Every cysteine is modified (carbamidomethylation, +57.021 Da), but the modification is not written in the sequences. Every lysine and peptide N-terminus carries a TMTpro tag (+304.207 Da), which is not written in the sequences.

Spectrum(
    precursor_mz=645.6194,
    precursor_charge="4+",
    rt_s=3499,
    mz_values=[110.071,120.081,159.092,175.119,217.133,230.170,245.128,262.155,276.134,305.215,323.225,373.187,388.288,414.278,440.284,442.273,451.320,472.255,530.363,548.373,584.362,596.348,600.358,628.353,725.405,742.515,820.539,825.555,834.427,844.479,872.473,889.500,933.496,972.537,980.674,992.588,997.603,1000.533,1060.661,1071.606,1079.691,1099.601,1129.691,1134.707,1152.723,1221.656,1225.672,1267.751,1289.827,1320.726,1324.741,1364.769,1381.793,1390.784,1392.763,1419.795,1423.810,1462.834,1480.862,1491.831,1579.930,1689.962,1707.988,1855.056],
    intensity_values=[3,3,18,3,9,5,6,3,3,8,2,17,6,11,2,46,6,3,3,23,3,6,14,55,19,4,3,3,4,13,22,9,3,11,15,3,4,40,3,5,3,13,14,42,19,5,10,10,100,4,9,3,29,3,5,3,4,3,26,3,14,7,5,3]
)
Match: HWPFQVVNDGDKPK 0.99
Modifications: only the fixed ones; Formula: C101[13C]21H186N24[15N]6O30; Bond coverage: 12 of 13; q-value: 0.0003; Source protein: Heat shock 70 kDa protein 1B (Hspa1b, P0DMW1); Species: Rattus norvegicus; Order taken from the database: G10-D11
Annotation:
y1 451.320
y2 548.373
y3 980.674
y5 1152.723
y6 1267.751
y7 1381.793
y8 1480.862
y9 1579.930
y10 1707.988
y11 1855.056
b1 442.273
b2 628.353
b3 725.405
b4 872.473
b5 1000.533
b6 1099.601
y2-18 530.363
y5-18 1134.707
y7-17 1364.769
a1 414.278
a2 600.358
a4 844.479
a5 972.537
a6 1071.606
int(PF-28) 217.133
int(PF) 245.128
int(FQ) 276.134
int(PFQ) 373.187
int(PFQV) 472.255
immonium H 110.071
immonium F 120.081
immonium W 159.092
intact tag 305.215

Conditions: Sample: Rattus norvegicus. The sample: material: hippocampus; time: young adult (8 weeks old at start); tmt mix: ethanol gavage and water gavage rats; fraction: 15. Protease for the digest: trypsin. The spectra were recorded on Q Exactive HF.